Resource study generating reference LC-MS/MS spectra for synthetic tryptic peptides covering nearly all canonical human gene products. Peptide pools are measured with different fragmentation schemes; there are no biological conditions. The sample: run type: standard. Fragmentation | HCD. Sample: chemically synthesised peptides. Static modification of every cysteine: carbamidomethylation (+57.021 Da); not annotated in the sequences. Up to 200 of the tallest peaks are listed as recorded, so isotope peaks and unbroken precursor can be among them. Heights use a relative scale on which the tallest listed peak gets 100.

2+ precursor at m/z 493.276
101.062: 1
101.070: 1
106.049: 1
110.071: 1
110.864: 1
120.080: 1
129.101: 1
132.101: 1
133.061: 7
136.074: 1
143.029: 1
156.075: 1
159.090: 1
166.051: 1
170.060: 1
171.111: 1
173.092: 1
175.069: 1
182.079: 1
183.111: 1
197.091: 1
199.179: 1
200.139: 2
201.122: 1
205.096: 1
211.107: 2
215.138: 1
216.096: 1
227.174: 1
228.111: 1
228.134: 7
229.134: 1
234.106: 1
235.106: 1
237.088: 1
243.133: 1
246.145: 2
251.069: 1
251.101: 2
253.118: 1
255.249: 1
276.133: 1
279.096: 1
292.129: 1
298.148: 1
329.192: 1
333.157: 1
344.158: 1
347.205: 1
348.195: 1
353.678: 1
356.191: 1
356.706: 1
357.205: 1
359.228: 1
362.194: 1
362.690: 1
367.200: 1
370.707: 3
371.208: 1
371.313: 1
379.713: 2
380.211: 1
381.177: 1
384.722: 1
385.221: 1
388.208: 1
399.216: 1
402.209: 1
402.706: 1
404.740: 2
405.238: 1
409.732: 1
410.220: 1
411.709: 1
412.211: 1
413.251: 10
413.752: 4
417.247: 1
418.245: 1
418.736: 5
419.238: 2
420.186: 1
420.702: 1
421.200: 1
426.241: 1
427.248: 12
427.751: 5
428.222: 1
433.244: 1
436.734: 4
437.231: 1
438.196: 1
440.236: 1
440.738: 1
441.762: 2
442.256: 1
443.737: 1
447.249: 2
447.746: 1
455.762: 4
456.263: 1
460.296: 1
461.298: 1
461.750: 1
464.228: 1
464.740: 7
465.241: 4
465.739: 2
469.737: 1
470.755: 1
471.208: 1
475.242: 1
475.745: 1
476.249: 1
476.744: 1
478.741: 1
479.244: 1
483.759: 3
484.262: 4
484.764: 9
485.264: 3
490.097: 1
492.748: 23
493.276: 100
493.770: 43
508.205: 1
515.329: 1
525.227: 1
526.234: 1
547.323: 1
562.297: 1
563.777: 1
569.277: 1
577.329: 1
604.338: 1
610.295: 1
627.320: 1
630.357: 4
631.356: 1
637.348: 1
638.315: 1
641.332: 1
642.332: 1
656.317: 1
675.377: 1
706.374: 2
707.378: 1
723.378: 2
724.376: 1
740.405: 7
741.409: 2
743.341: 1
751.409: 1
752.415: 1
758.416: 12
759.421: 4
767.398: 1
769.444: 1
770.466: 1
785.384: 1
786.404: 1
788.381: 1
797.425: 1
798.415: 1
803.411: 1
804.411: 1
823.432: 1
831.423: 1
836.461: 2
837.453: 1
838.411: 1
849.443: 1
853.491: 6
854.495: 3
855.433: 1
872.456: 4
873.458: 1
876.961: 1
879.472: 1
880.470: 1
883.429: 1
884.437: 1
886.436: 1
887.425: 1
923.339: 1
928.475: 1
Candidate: LNQDRLLGG
Match confidence: 99%
Runners-up: none found
PTMs: none; Formula: C41H72N14O14; Explained intensity: 57%; Neutral mass: 984.537 Da
Interpreted peaks:
101.070	Q immonium
133.061	y2
171.111	internal LG
199.179	internal LL-CO
200.139	a2
211.107	b2-NH3
227.174	internal LL
228.134	b2
246.145	y3
356.191	b3
359.228	y4
362.194	b6-NH3²⁺
370.707	b6²⁺
371.208	b6²⁺ M+1
379.713	y7²⁺
380.211	y7²⁺ M+1
385.221	internal DRL
418.245	b7-H2O²⁺
418.736	b7-NH3²⁺
419.238	b7-NH3²⁺ M+1
427.248	b7²⁺
427.751	b7²⁺ M+1
428.222	y8-NH3²⁺
436.734	y8²⁺
447.249	b8-NH3²⁺
447.746	b8-NH3²⁺ M+1
455.762	b8²⁺
456.263	b8²⁺ M+1
484.764	precursor-NH3²⁺
485.264	precursor-NH3²⁺ M+1
493.276	precursor²⁺
515.329	y5
610.295	b5-NH3
627.320	b5
630.357	y6
631.356	y6 M+1
723.378	b6-NH3
724.376	b6-NH3 M+1
740.405	b6
741.409	b6 M+1
758.416	y7
759.421	y7 M+1
836.461	b7-NH3
853.491	b7
854.495	b7 M+1
855.433	y8-NH3
872.456	y8
873.458	y8 M+1